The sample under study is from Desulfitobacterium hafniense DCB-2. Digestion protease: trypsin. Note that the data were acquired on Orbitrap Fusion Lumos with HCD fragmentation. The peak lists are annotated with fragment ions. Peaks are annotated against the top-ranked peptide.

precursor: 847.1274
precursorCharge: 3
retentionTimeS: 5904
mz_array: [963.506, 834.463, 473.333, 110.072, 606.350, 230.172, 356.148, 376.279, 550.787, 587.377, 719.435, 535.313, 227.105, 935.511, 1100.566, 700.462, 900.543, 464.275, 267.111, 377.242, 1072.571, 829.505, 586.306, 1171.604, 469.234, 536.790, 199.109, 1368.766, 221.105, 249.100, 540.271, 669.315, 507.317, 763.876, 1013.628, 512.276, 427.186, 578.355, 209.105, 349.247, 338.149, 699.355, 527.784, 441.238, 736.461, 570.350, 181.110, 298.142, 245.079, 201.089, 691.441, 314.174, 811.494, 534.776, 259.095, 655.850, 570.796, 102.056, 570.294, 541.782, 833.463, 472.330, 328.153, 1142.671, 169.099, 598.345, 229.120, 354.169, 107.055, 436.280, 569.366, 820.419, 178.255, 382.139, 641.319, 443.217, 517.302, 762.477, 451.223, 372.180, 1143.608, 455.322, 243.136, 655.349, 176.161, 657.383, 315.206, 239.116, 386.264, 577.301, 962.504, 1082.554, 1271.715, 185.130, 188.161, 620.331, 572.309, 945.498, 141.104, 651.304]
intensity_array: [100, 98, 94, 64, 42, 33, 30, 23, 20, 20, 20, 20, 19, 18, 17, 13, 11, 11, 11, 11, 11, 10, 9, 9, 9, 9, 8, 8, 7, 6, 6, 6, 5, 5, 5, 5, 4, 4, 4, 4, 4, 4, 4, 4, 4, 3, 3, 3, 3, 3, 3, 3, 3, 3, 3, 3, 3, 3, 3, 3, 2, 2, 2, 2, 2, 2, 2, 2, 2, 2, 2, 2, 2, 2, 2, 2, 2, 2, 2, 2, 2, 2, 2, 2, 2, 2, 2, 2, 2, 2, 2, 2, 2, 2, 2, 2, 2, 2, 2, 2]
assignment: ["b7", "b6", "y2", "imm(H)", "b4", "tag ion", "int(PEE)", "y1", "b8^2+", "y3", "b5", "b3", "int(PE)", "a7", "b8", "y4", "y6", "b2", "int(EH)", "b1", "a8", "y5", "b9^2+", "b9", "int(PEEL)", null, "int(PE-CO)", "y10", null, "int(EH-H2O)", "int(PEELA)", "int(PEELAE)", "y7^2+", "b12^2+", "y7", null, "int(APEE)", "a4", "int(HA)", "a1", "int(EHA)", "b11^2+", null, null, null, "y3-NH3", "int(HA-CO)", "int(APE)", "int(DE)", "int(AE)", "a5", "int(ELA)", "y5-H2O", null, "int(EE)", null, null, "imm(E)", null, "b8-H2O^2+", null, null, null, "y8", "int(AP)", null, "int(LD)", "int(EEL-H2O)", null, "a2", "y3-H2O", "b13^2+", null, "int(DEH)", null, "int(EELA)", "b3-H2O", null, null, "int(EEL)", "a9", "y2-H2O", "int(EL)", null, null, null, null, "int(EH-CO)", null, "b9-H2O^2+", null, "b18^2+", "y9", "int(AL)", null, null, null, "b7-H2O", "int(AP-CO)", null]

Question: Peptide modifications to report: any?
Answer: Yes. Modification entry: a TMT 6/10/11-plex tag on the N-terminus and a TMT 6/10/11-plex tag on K19.

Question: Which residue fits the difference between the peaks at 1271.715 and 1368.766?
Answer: The match is proline (P): gap 97.051, residue mass 97.053.

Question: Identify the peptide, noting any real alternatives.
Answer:
  (tmt)-FSAALDEHAPEELAELNPK(tmt) | 0.99

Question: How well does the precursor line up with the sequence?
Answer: +9.1 ppm, based on a calculated m/z of 847.1197.

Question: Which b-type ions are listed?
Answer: b1, b2, b3, b4, b5, b6, b7, b8, b9, b11, b12, b13 and b18.

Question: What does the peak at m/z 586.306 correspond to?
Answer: m/z 586.306 is identified as b9^2+, representing the first 9 residues (FSAALDEHA), charge 2+.

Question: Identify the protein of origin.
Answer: Formate dehydrogenase, alpha subunit (Dhaf_1398, B8FNS9), residues 799 to 817.